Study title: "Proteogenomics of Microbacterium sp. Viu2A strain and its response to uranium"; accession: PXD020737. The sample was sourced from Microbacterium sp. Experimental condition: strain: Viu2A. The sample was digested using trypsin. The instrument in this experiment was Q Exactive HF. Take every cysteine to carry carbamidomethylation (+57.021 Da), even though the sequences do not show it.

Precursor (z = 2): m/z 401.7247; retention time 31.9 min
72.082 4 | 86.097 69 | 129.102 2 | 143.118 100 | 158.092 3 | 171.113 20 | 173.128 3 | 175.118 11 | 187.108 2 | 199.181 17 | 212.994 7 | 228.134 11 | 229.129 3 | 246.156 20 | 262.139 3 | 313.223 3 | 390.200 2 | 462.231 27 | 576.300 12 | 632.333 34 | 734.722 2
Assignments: 143.118 -> a2+, 86.097 -> imm(L/I), 632.333 -> y6+, 462.231 -> y4+, 246.156 -> y2+, 171.113 -> b2+, 228.134 -> b3+, 175.118 -> y1+, 229.129 -> y2-NH3+, 158.092 -> y1-NH3+
Proposed peptide: GLGISEAR, probability 99%
Monoisotopic mass: 801.4345 Da
Bond coverage: 5 of 7
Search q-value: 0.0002
Observed mass: 801.435 Da
Residues whose order the peaks leave open: G1-L2, S5-E6